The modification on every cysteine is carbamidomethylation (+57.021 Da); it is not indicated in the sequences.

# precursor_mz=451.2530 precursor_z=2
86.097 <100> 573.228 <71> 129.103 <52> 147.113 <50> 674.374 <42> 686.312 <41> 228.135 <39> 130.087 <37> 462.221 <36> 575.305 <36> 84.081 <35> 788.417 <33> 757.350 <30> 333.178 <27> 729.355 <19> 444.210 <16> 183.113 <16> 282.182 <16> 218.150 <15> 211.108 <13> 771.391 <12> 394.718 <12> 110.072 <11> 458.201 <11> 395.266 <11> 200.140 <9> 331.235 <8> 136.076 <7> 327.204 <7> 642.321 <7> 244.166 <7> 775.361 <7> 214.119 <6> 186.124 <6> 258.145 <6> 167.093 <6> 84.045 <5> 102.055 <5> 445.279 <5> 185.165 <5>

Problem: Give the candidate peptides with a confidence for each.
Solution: INVELAN[+0.9840]K 0.90; else INVLEAN[+0.9840]K 0.10
Two adjacent residues could be the other way round.

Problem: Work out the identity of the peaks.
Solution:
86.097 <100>[Imm-L/I] 573.228 <71>[?] 129.103 <52>[y1-H2O] 147.113 <50>[y1] 674.374 <42>[y6] 686.312 <41>[?] 228.135 <39>[b2] 130.087 <37>[y1-NH3] 462.221 <36>[?] 575.305 <36>[y5] 84.081 <35>[Imm-K-NH3] 788.417 <33>[y7] 757.350 <30>[?] 333.178 <27>[y3] 729.355 <19>[?] 444.210 <16>[?] 183.113 <16>[?] 282.182 <16>[?] 218.150 <15>[?] 211.108 <13>[b2-NH3] 771.391 <12>[y7-NH3] 394.718 <12>[?] 110.072 <11>[?] 458.201 <11>[?] 395.266 <11>[?] 200.140 <9>[a2] 331.235 <8>[?] 136.076 <7>[?] 327.204 <7>[b3] 642.321 <7>[?] 244.166 <7>[?] 775.361 <7>[?] 214.119 <6>[int NV] 186.124 <6>[int NV-CO] 258.145 <6>[?] 167.093 <6>[?] 84.045 <5>[Imm-E-H2O] 102.055 <5>[Imm-E] 445.279 <5>[?] 185.165 <5>[?]

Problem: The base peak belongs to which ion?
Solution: That peak, m/z 86.097, is Imm-L/I: the immonium ion of leucine or isoleucine.

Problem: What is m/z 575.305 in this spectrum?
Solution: The ion y5 accounts for m/z 575.305: the last 5 residues (ELANK), charge 1+.

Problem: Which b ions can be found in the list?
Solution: b2 and b3.

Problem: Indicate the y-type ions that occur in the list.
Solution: y1, y3, y5, y6 and y7.